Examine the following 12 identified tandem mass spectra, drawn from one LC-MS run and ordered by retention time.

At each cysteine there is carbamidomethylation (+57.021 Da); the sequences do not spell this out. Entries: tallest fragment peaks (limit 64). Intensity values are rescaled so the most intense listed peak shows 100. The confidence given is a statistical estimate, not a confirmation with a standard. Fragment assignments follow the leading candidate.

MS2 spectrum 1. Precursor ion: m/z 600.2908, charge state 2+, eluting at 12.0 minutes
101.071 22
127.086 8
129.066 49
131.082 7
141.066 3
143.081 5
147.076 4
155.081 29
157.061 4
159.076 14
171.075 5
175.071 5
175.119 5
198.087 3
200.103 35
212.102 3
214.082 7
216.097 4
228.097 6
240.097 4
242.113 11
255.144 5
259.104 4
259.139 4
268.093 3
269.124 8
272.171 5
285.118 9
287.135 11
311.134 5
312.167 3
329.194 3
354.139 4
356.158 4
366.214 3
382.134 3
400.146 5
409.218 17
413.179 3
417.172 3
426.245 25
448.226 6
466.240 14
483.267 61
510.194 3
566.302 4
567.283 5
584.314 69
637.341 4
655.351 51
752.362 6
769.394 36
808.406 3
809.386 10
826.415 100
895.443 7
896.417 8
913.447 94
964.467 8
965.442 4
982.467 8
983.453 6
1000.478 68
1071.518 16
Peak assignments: y9 (826.415), y10 (913.447), y6 (584.314), y11 (1000.478), y5 (483.267), y7 (655.351), b2 (129.066), y8 (769.394), b3 (200.103), int. GP (155.081), y4 (426.245), a2 (101.071), y4-NH3 (409.218), y12 (1071.518), int. AS (159.076), y5-NH3 (466.240), b4 (287.135), y9-NH3 (809.386), y11-H2O (982.467), b4-H2O (269.124), y10-NH3 (896.417), int. GP-CO (127.086), int. AS-CO (131.082), y10-H2O (895.443), y11-NH3 (983.453), y8-NH3 (752.362), y10-H2O 2+ (448.226), y6-NH3 (567.283), y2 (272.171), int. AA (143.081), y2-NH3 (255.144), y1 (175.119), int. SS (175.071), y7-H2O (637.341), int. SS-CO (147.076), int. SS-H2O (157.061), int. SGN (259.104), a4 (259.139), b5-H2O (356.158), y6-H2O (566.302), b6-H2O (413.179), y3 (329.194), int. GPG (212.102), y3-NH3 (312.167), y9-H2O (808.406), int. AS-H2O (141.066)
Matches:
* GAASSGNATGPGPR, probability 99%
Chemical formula: C47H78N18O19 | Calculated monoisotopic mass: 1198.5691 Da | Order not shown by the fragments: G1-A2

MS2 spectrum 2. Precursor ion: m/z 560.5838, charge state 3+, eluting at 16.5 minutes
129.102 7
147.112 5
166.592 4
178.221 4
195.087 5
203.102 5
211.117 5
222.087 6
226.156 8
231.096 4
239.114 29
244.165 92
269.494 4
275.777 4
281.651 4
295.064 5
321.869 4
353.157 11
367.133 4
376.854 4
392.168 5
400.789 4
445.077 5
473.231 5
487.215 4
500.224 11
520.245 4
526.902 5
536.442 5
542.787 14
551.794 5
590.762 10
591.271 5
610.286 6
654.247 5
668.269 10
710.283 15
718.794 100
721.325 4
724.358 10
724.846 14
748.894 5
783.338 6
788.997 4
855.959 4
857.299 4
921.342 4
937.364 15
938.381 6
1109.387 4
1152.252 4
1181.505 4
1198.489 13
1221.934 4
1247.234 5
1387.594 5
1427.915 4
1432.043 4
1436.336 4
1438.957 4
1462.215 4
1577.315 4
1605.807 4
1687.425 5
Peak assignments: b13 2+ (718.794), y2 (244.165), b2 (239.114), b13-NH3 2+ (710.283), b4 (500.224), b3 (353.157), y11 2+ (590.762), y2-H2O (226.156), y1-H2O (129.102), y5 (610.286), b7 (783.338), y1 (147.112), y14 3+ (526.902), b7 2+ (392.168), a2 (211.117), y4 (473.231), int. HND (367.133), y13 2+ (721.325)
Matches:
* THNFPGEASEHNDPK, probability 99%
Chemical formula: C71H102N22O26 | Calculated monoisotopic mass: 1678.7336 Da | Order not shown by the fragments: P5-E7, A8-E10, N12-D13

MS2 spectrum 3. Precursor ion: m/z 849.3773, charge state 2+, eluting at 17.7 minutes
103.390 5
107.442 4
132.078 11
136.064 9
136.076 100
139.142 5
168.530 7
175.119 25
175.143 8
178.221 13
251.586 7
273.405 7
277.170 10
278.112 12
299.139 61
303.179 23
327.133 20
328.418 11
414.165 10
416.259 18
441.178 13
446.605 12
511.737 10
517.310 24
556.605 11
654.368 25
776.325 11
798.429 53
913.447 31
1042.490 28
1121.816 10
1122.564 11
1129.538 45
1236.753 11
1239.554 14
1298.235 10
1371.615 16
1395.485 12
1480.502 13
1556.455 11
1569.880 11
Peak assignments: imm Y (136.076), a2 (299.139), y7 (798.429), y10 (1129.538), y8 (913.447), y9 (1042.490), y1 (175.119), y5 (654.368), y4 (517.310), y2 (303.179), b2 (327.133), y3 (416.259), y12 (1371.615), y11-H2O (1239.554), b3 (441.178), int. YN (278.112)
Matches:
* YYNQSEDGSHTIQR, probability 99%
Chemical formula: C71H104N22O27 | Calculated monoisotopic mass: 1696.7441 Da | Order not shown by the fragments: G8-S9

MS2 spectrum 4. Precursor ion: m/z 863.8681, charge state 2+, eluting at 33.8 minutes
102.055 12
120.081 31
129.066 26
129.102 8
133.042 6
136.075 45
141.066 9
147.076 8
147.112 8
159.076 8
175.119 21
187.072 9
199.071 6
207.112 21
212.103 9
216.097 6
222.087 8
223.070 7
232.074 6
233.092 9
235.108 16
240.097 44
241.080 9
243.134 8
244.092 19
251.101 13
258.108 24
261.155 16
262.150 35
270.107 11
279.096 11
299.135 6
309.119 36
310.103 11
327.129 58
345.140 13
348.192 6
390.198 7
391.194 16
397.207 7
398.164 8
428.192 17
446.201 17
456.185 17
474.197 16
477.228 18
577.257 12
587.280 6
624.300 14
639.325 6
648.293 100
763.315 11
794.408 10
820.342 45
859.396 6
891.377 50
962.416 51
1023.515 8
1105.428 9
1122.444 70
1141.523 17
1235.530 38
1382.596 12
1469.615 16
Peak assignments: y6 (648.293), y11 (1122.444), b3-H2O (327.129), y10 (962.416), y9 (891.377), y8 (820.342), b2-H2O (240.097), y12 (1235.530), y2 (262.150), imm F (120.081), int. AG (129.066), b2 (258.108), int. SF-CO (207.112), y1 (175.119), int. AGD (244.092), b4-H2O (474.197), int. SF (235.108), y3 (391.194), b3 (345.140), a1 (102.055), y5 (577.257), y13 (1382.596), y7 (763.315), b2-NH3 (241.080), int. DA (187.072), y11-NH3 (1105.428), int. DA-CO (159.076), int. CA (232.074), int. QS (216.097), imm C(cam) (133.042), b5-H2O (587.280), int. SFL (348.192)
Matches:
* EQSFLCAAGDAGEESR, probability 99%
Chemical formula: C69H107N21O29S | Calculated monoisotopic mass: 1725.7264 Da | Order not shown by the fragments: E1-Q2, G12-E13

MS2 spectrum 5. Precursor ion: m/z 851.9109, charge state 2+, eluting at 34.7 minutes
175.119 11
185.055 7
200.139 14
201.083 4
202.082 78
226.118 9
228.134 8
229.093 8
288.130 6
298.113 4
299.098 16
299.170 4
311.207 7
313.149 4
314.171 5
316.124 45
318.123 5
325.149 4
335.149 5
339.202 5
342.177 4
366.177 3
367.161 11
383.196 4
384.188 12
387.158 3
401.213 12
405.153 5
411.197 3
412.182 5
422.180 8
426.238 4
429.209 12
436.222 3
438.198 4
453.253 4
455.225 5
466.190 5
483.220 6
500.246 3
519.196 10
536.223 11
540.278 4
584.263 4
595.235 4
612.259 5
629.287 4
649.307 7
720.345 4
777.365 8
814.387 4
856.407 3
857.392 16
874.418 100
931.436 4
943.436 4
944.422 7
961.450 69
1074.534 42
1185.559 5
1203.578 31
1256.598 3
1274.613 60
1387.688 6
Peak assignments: y8 (874.418), b2 (202.082), y9 (961.450), y12 (1274.613), b3 (316.124), y10 (1074.534), y11 (1203.578), b3-NH3 (299.098), y8-NH3 (857.392), int. NI-CO (200.139), a4 (401.213), b4 (429.209), y4 (536.223), y1 (175.119), y4-NH3 (519.196), int. PGA (226.118), int. NN (229.093), y7 (777.365), y3 (422.180), int. NI (228.134), b2-NH3 (185.055), y5 (649.307), y9-NH3 (944.422), a3 (288.130), y13 (1387.688), b5-NH3 (483.220), int. IAE (314.171), b4-NH3 (412.182), y2 (335.149), int. PGAI (339.202), y11-H2O (1185.559), b6-NH3 (612.259), y2-NH3 (318.123), y3-NH3 (405.153), b3-H2O (298.113), int. PGAINS (540.278), y9-H2O (943.436), int. SPGA (313.149), int. NNI (342.177), b6 (629.287), y6 (720.345), int. NIA (299.170), y8-H2O (856.407), y12-H2O (1256.598), b5 (500.246), b4-H2O (411.197)
Matches:
* SNNIAELSPGAINSCR, probability 99%
Chemical formula: C68H115N23O26S | Calculated monoisotopic mass: 1701.8104 Da | Order not shown by the fragments: S1-N2

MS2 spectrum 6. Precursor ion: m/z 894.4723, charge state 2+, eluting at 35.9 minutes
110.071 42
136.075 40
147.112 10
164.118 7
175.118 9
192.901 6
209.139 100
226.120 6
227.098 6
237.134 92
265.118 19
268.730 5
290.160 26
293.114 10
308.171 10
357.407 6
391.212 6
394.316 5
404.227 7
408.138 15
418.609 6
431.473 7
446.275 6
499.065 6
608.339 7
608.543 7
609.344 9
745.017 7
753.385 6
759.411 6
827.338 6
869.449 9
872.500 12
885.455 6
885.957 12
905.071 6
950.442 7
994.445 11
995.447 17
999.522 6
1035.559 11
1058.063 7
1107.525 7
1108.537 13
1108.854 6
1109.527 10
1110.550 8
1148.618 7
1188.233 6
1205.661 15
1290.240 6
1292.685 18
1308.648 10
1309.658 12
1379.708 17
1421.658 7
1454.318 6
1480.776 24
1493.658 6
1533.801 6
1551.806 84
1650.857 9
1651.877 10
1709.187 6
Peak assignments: a2 (209.139), b2 (237.134), y14 (1551.806), imm H (110.071), imm Y (136.075), b3-H2O (290.160), y13 (1480.776), y11 (1292.685), y12 (1379.708), y10 (1205.661), p-NH3 2+ (885.957), y7 (872.500), y8 (1035.559), b3 (308.171), y1 (175.118), y15 (1650.857), y3 (404.227), y6 (759.411), y14-H2O (1533.801), p-H2O 2+ (885.455), b4-H2O (391.212), b8 (753.385)
Matches:
* HVATSSGLYLQNITQR, probability 99%
Chemical formula: C77H126N24O25 | Calculated monoisotopic mass: 1786.9326 Da | Order not shown by the fragments: G7-L8, Q11-I13, T14-Q15

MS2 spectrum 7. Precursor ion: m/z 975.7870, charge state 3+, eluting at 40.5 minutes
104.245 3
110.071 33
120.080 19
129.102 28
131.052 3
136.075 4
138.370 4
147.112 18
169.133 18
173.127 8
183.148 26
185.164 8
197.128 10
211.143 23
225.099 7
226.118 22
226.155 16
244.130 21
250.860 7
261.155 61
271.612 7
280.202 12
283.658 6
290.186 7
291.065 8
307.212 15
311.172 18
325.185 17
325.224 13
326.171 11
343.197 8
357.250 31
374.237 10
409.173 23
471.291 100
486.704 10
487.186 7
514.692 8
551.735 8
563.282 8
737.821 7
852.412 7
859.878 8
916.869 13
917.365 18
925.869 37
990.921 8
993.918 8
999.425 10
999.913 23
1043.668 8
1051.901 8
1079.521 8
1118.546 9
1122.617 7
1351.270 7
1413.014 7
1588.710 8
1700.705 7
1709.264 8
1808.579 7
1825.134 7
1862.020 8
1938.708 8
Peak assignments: y4 (471.291), y2 (261.155), b16 2+ (925.869), imm H (110.071), y1-H2O (129.102), int. PL-CO (183.148), int. PL (211.143), y2-NH3 (244.130), imm F (120.080), int. PVN (311.172), y1 (147.112), int. PV-CO (169.133), b16-NH3 2+ (917.365), int. PLN (325.185), b2 (226.155), b3-H2O (307.212), b3 (325.224), b16-H2O 2+ (916.869), y3 (374.237), b17 2+ (999.425), int. PV (197.128), b9 (1079.521), int. HS (225.099), imm Y (136.075)
Matches:
* KPVNYSQFDHSDSDDDFVSATVPLNK, probability 90%
Chemical formula: C128H189N33O46 | Calculated monoisotopic mass: 2924.3464 Da | Order not shown by the fragments: K1-P2, N4-D9, H10-D16, V18-V22

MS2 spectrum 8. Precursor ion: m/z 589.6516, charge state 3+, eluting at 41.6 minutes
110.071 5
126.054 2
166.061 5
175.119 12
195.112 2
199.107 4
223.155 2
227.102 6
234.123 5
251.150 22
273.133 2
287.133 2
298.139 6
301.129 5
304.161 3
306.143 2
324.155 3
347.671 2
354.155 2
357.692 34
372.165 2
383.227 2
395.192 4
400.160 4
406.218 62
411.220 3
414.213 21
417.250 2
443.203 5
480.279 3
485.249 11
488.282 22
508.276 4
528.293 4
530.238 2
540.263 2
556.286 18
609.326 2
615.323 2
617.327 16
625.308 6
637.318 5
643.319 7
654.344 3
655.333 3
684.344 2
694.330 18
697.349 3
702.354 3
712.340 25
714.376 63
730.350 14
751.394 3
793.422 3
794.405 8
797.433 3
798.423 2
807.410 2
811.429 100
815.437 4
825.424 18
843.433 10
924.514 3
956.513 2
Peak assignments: y7 (811.429), y6 (714.376), y7 2+ (406.218), y6 2+ (357.692), b7-H2O (712.340), b2 (251.150), y4 (488.282), b3 (414.213), b5 (556.286), b8-H2O (825.424), y5 (617.327), b7 (730.350), y1 (175.119), b4 (485.249), b8 (843.433), y7-NH3 (794.405), b6 (643.319), b6-H2O (625.308), int. PEA (298.139), int. PE (227.102), int. HY (301.129), int. HYAA (443.203), b4-H2O 2+ (234.123), int. PPEAIE (637.318), imm H (110.071), int. PPEA (395.192), a8 (815.437), int. PE-CO (199.107), int. PPEAI (508.276), a5 (528.293), int. PPE (324.155), y6-NH3 (697.349), int. PEAI (411.220), a7 (702.354), y7-H2O (793.422), y8 (924.514), y2 (304.161), b9 (956.513), int. HYA (372.165), a2 (223.155), int. PP (195.112), int. HY-CO (273.133), int. YAA (306.143), int. PEAIE (540.263), a6 (615.323), y2-NH3 (287.133)
Matches:
* IHYAASSLIPPEAIER, probability 99%
Chemical formula: C80H127N21O24 | Calculated monoisotopic mass: 1765.9363 Da | Order not shown by the fragments: I1-H2, A13-I14

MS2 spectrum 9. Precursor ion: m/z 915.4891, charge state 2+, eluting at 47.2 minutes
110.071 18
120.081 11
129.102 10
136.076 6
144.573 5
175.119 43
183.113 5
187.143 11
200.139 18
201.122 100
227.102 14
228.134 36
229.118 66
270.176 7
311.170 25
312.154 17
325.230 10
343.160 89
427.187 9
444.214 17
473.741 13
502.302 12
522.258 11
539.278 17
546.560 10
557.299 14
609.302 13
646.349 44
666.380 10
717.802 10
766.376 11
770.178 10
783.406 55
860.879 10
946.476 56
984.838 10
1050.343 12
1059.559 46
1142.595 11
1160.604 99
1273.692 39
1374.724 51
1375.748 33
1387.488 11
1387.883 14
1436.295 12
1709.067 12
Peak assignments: a2 (201.122), y10 (1160.604), b3 (343.160), b2 (229.118), y8 (946.476), y7 (783.406), y12 (1374.724), y9 (1059.559), y6 (646.349), y1 (175.119), y11 (1273.692), int. LN (228.134), int. LN-CO (200.139), imm H (110.071), b5-H2O (539.278), b5 (557.299), y8 2+ (473.741), y4 (502.302), y10-H2O (1142.595), y7-NH3 (766.376), imm Y (136.076)
Matches:
* DLNLTITLYHGSVVER, probability 99%
Chemical formula: C81H132N22O26 | Calculated monoisotopic mass: 1828.9683 Da | Order not shown by the fragments: D1-L2, G11-S12, V13-E15

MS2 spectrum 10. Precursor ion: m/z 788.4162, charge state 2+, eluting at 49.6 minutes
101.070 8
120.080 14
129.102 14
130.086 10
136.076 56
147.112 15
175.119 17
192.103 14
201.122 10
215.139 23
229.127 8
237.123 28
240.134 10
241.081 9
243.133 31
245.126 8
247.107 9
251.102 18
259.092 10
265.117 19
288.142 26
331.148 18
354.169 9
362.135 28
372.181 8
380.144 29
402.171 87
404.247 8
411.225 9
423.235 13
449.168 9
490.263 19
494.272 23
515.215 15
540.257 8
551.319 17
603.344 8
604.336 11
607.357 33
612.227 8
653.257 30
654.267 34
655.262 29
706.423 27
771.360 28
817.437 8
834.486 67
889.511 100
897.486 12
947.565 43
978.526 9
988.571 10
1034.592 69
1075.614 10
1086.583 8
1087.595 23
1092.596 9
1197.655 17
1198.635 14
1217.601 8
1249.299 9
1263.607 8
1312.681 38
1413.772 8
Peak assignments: y9 (1034.592), y7 (834.486), imm Y (136.076), y8 (947.565), y5 (607.357), b3-NH3 (362.135), a2 (237.123), y6 (706.423), y4 (494.272), b2 (265.117), y10 (1197.655), y1 (175.119), imm F (120.080), y3 (423.235), b2-H2O (247.107), b5-NH3 (612.227), imm Q (101.070)
Matches:
* YTNYSIQVLAFTR, probability 90%
Chemical formula: C73H110N18O21 | Calculated monoisotopic mass: 1574.8093 Da | Order not shown by the fragments: Y1-T2, F11-T12

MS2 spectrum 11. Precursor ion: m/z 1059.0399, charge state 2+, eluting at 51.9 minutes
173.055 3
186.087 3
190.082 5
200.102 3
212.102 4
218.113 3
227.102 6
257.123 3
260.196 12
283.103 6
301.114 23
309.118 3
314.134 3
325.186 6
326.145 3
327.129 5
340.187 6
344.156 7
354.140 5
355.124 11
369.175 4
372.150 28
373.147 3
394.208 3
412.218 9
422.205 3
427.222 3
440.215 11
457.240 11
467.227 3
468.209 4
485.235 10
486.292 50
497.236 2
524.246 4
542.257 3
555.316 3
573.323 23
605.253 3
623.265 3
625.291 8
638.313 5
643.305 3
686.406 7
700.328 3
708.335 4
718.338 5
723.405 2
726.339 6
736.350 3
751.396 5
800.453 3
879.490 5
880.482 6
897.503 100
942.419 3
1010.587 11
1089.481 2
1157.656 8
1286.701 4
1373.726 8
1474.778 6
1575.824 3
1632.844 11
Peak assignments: y8 (897.503), y4 (486.292), b4 (372.150), y5 (573.323), b3 (301.114), y2 (260.196), b4-NH3 (355.124), y15 (1632.844), y9 (1010.587), a5 (457.240), b5 (485.235), int. PNLS (412.218), y10 (1157.656), y12 (1373.726), b7-H2O (625.291), a4 (344.156), y6 (686.406), int. IPN (325.186), y13 (1474.778), b3-H2O (283.103), int. PEL (340.187), y8-NH3 (880.482), int. PE (227.102), b8-H2O (726.339), y8-H2O (879.490), int. PNLSPE (638.313), b4-H2O (354.140), b5-NH3 (468.209), int. PN (212.102), y11 (1286.701), b6-H2O (524.246), b2 (173.055), int. SPE (314.134), int. QA (200.102), b7 (643.305), y14 (1575.824), b10-H2O (942.419), int. GQA (257.123), y5-H2O (555.316), int. GQ (186.087), y7 (800.453), b6 (542.257), b5-H2O (467.227), int. LSPE (427.222), b11-H2O (1089.481)
Matches:
* DGQALGTTSEFIPNLSPELK, probability 99%
Chemical formula: C93H149N23O33 | Calculated monoisotopic mass: 2116.0688 Da | Order not shown by the fragments: D1-G2, P17-E18, L19-K20

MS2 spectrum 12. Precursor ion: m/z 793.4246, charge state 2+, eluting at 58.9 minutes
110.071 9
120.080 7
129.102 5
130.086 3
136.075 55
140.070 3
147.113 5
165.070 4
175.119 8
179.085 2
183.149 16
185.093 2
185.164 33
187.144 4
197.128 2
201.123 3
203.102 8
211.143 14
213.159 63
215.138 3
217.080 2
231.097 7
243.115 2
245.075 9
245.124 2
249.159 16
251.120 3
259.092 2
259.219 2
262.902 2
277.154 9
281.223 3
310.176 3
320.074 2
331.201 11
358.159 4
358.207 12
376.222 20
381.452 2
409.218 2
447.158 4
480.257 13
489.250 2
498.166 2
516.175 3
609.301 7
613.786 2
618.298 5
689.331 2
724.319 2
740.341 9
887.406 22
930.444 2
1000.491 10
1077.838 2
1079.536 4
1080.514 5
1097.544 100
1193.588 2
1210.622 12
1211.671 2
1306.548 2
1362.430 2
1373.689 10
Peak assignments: y9 (1097.544), b2 (213.159), imm Y (136.075), a2 (185.164), y7 (887.406), b3 (376.222), int. LP-CO (183.149), int. LY-CO (249.159), int. LP (211.143), y4 (480.257), y10 (1210.622), y11 (1373.689), y8 (1000.491), int. LY (277.154), y6 (740.341), y1 (175.119), y5 (609.301), imm F (120.080), y9-NH3 (1080.514), int. PLFME (618.298), y9-H2O (1079.536), y2-NH3 (245.124), int. PLFM (489.250), int. PLFMEA (689.331), y3 (409.218)
Matches:
* VLYLPLFMEAFSR, probability 99%
Chemical formula: C77H116N16O18S | Calculated monoisotopic mass: 1584.8374 Da | Order not shown by the fragments: V1-L2, F11-S12

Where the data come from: Sample details: run type: standard. How were the ions fragmented? By HCD. These are synthetic peptides, not a digest.